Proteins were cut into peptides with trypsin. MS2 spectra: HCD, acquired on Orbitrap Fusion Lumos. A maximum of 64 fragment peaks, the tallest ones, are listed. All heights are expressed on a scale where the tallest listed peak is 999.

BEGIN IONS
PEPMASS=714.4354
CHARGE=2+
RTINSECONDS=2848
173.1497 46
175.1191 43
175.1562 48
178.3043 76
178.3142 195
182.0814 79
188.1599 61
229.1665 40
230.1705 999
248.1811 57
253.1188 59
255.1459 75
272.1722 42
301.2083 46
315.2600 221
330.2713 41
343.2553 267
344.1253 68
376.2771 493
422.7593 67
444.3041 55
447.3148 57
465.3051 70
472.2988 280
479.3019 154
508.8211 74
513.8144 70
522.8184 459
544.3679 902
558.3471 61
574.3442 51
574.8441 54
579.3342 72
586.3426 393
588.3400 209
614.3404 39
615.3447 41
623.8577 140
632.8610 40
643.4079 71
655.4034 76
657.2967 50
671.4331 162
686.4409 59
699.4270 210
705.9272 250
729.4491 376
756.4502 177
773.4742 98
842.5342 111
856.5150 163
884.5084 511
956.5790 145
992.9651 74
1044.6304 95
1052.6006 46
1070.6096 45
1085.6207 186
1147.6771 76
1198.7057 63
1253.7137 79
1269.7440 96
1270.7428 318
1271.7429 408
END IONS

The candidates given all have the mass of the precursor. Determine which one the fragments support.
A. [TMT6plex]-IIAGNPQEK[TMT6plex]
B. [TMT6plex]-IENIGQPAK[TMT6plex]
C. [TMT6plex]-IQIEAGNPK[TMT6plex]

The answer is B, [TMT6plex]-IENIGQPAK[TMT6plex]. Matched b and y fragment ions: 4 for A, 14 for B and 4 for C.

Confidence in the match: firm
Fragment assignments:
230.17	whole tag
315.26	a1
343.26	b1
376.28	y1
444.30	a2
447.31	y2
472.30	b2
544.37	y3
558.35	a3
586.34	b3
655.40	y4-NH3
671.43	a4
699.43	b4
705.93	precursor-NH3++
729.45	y5
756.45	b5
842.53	y6
856.52	a6
884.51	b6
956.58	y7
1052.60	b8
1085.62	y8